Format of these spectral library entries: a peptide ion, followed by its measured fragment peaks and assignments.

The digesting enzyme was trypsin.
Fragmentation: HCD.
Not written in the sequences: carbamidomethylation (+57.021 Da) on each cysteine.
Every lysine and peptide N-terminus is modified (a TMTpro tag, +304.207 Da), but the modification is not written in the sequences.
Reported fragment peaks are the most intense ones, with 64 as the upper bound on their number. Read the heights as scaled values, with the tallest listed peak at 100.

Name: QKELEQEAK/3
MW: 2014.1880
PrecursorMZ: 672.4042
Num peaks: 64
110.072 11
230.170 100
232.177 17
233.181 30
305.215 55 whole tag
323.225 15
376.288 10
388.288 26
392.247 13
404.284 12
405.278 10 a1
433.271 32 b1
451.320 76 y1
483.815 13
497.813 42 b3²⁺
522.358 59 y2
540.357 11
554.355 24 b4²⁺
604.880 10
618.876 35 b5²⁺
640.399 27
640.869 25
651.400 34 y3
666.732 10 precursor-NH3³⁺
682.905 25 b6²⁺
747.426 30 b7²⁺
762.432 13 y4-NH3
775.411 11
779.459 26 y4
782.945 13 b8²⁺
791.965 14 y8²⁺
834.483 9
837.495 9
839.501 9
855.998 11
888.496 8
893.524 15
908.501 26 y5
919.025 10
920.528 9
921.030 16
927.534 32
928.034 74
929.540 69
930.041 100
994.617 10 b3
1021.588 18 y6
1076.609 9
1079.620 9
1080.625 12
1150.630 11 y7
1187.660 10
1236.750 9 b5
1409.768 9
1628.910 8
1629.914 12
1684.931 9
1687.944 10
1692.928 14
1694.924 37
1698.946 13
1700.947 42
1702.953 40
1704.962 47
Chance of being right: 0.99

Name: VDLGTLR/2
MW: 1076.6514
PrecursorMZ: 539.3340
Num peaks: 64
110.072 24
112.087 5 Imm-R-NH3
115.087 3
116.071 4
156.113 4
157.109 2 y1-H2O
158.093 10 y1-NH3
175.119 45 y1
183.149 9
187.144 3 int TL-CO
211.144 5
215.139 3 int TL
230.170 7
233.181 3
254.150 4 int LGT-H2O
271.177 10 y2-NH3
272.161 4 int LGT
288.203 5 y2
305.215 6 whole tag
369.177 2
372.224 3 y3-NH3
376.288 4 a1
378.223 4
387.189 2 int DLGT
404.283 7 b1
429.246 4 y4-NH3
434.257 5
446.273 6 y4
451.320 4
505.295 15
515.331 4
519.310 31 b2
530.328 2 precursor-H2O²⁺
541.346 3 y5-H2O
542.330 5 y5-NH3
559.357 100 y5
590.384 4
618.379 16
632.395 5 b3
651.437 7
657.357 4 y6-NH3
674.384 7 y6
689.416 14 b4
746.434 3
755.437 3
762.470 4 a5
764.521 2
772.453 8 b5-H2O
790.463 11 b5
845.487 2
848.496 5
861.574 2
877.511 2
899.499 9
902.510 3
903.511 9
904.514 11
916.524 18
917.522 40
920.533 24
921.537 54
945.519 2
946.522 2
949.532 4
Chance of being right: 0.99

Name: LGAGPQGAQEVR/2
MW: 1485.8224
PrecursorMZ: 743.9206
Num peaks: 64
101.071 5 Imm-Q
110.072 3
115.087 3
147.746 3
147.969 3
158.093 7 y1-NH3
175.119 31 y1
226.119 5 int PQ
230.170 17
233.181 6
257.161 6 y2-NH3
258.109 4 int QE
274.188 37 y2
283.140 4 int GPQ
304.230 3
305.215 22 whole tag
323.226 3
354.178 3 int AGPQ
359.232 3
390.304 21 a1
403.231 3 y3
411.200 3
414.749 4
418.299 34 b1
443.260 15
451.319 3
475.321 14 b2
482.237 3 int PQGAQ
518.363 5 a3
531.290 3 y4
539.258 3
546.358 19 b3
602.327 4 y5
603.379 21 b4
659.347 10 y6
734.916 4 precursor-H2O²⁺
828.490 9 b6
867.434 4 y8-NH3
884.460 12 y8
885.524 5
924.453 6 y9-NH3
941.480 20 y9
956.550 8 b8
1012.518 10 y10
1052.512 6 y11-NH3
1069.540 48 y11
1084.607 4 b9
1182.624 9
1213.652 7 b10
1239.644 3
1254.659 5
1257.668 13
1308.673 9
1309.669 9
1311.687 6
1312.684 13
1314.689 11
1325.696 33
1326.694 76
1329.706 100
1331.713 79
1354.690 3
1355.692 4
1357.699 6
Chance of being right: 0.99